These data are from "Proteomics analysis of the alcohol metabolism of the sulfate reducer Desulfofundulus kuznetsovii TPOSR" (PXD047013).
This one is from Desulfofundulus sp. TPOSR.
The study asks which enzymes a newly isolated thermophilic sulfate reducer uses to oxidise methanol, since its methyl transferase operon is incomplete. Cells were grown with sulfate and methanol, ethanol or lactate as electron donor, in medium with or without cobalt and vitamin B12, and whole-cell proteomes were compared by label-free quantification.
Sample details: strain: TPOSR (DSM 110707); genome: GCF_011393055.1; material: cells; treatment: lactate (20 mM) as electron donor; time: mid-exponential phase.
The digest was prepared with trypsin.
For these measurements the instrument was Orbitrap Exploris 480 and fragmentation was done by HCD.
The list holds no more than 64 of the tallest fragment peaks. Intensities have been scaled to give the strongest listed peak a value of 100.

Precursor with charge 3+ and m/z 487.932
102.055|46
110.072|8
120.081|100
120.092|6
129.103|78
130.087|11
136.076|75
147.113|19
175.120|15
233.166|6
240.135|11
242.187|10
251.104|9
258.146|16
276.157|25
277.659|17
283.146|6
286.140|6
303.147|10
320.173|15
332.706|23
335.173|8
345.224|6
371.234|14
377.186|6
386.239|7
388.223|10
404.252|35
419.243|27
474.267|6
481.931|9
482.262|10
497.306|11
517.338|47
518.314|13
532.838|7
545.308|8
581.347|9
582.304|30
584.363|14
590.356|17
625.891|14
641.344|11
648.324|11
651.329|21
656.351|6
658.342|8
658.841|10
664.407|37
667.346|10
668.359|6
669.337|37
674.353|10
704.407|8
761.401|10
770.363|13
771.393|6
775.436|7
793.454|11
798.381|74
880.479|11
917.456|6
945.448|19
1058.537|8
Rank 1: YRVYSEFLKEK
Est. probability: 0.99
Mods: none; Monoisotopic mass: 1460.7664 Da; Share of listed intensity explained: 78%; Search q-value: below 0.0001; Protein: Radical SAM core domain-containing protein (SAMN02745219_02211, A0A1M6I5S7); Location: 8-18; Measured neutral mass: 1460.774 Da; Order taken from the database: Y1-R2
Identified fragments:
- 102.06: E immonium
- 120.08: F immonium
- 129.10: y1-H2O
- 130.09: y1-NH3
- 136.08: Y immonium
- 147.11: y1
- 242.19: int(LK)
- 251.10: int(YS)
- 258.15: y2-H2O
- 276.16: y2
- 283.15: b4-NH3^2
- 303.15: b2-NH3
- 320.17: b2
- 332.71: y5^2
- 335.17: b5^2
- 371.23: int(LKE)
- 386.24: y3-H2O
- 388.22: y6-H2O^2
- 404.25: y3
- 419.24: b3
- 481.93: precursor-H2O^3
- 482.26: precursor-H2O^3 isotope
- 517.34: y4
- 582.30: b4
- 641.34: y10-NH3^2
- 651.33: b5-H2O
- 658.34: b10^2
- 658.84: b10^2 isotope
- 664.41: y5
- 669.34: b5
- 775.44: y6-H2O
- 793.45: y6
- 798.38: b6
- 880.48: y7
- 917.46: a7
- 945.45: b7
- 1058.54: b8